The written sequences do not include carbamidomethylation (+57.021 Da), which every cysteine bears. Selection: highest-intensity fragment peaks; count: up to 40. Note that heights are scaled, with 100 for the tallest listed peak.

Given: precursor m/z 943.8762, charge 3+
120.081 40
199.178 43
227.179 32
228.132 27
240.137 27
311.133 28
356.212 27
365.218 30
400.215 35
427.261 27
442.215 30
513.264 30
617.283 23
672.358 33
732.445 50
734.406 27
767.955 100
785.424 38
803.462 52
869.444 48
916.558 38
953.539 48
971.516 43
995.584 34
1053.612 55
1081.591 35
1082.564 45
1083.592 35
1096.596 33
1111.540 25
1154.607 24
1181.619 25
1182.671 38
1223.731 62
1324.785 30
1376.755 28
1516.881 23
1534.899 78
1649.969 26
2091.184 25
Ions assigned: 365.22 y3 +AFK, 803.46 y7, 916.56 y8 +L, 1053.61 y9 +H, 1223.73 y11 +GL, 1324.79 y12 +T, 1534.90 y14 +PL, 767.96 y14²⁺, 995.58 y19²⁺, 2091.18 y20 +T, 227.18 b2 +LL, 356.21 b3 +E, 427.26 b4 +A, 1516.88 y14-H2O, 199.18 a2, 120.08 F immonium
Proposed peptide: LLEAQIATGGIIDPLTGLHLPLEVAFK
Match confidence: probable, 90%
Modified residues: none | Precursor error: +0.6 ppm | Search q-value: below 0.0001 | Order taken from the database: Q5-A7, G9-D13, P14-L15, G17-L18, P21-V24, A25-K27

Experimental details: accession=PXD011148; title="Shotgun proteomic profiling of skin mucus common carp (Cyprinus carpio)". Sample: Cyprinus carpio. Sample conditions: material: skin mucus; treatment: Ichthyophthirius multifiliis exposure by cohabitation; time: 9 days post-exposure; group: exposed 9 days. The protein sample was treated with trypsin for digestion. Source instrument: TripleTOF 5600.